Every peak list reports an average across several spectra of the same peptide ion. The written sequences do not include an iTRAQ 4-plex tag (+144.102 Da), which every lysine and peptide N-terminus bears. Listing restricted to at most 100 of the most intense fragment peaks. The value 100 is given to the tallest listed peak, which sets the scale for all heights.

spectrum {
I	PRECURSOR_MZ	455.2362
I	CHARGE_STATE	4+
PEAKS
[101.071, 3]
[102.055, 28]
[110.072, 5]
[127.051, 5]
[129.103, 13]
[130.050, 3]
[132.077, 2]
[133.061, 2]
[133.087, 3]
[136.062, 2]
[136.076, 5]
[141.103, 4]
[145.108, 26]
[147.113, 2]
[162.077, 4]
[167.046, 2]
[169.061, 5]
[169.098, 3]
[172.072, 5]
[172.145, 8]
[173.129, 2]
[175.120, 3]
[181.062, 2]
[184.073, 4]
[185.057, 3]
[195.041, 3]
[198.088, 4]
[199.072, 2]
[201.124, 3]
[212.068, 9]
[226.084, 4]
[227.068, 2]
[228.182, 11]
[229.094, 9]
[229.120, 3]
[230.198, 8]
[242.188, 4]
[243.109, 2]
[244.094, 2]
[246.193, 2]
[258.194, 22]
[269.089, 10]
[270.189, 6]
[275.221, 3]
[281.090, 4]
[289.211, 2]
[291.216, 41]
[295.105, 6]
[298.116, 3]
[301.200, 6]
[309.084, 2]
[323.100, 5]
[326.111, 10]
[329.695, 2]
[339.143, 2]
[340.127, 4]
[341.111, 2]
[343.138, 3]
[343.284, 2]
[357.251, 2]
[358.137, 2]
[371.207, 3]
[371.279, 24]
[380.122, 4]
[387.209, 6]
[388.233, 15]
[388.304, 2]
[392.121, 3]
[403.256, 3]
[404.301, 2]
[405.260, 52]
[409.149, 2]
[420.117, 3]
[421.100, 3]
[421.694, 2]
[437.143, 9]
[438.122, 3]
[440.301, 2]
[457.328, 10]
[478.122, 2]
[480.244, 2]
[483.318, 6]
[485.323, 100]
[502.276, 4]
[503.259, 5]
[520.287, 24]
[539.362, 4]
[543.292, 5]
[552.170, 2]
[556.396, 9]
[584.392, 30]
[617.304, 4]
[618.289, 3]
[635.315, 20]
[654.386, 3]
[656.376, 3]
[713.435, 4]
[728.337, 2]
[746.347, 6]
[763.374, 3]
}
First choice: LINVEGGNNQDDNK
Confidence: 0.99
Lower-ranked matches: none found
Modifications: only the fixed ones; Elemental formula: C69[13C]6H124N22[15N]2O28; Calculated mass: 1816.9159 Da; Bond coverage: 10 of 13; From protein: Probable inorganic pyrophosphatase (MAL3P6.3, O77392); Residues: 5-18; Taxon: Plasmodium falciparum
Ions assigned:
mz,ion
101.071,imm. Q
102.055,imm. E
145.108,whole tag
172.072,internal-GN
201.124,internal-VE-28
229.094,internal-NN
229.120,internal-VE
230.198,a1
243.109,internal-NQ
244.094,internal-QD
258.194,b1
291.216,y1
343.138,internal-GGNN
343.284,a2
358.137,internal-NQD
371.279,b2
388.233,y2-17
405.260,y2
457.328,a3
485.323,b3
502.276,y3-18
503.259,y3-17
520.287,y3
556.396,a4
584.392,b4
617.304,y4-18
618.289,y4-17
635.315,y4
713.435,b5
746.347,y5-17
763.374,y5

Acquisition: Species: Plasmodium falciparum. The method of fragmentation was HCD.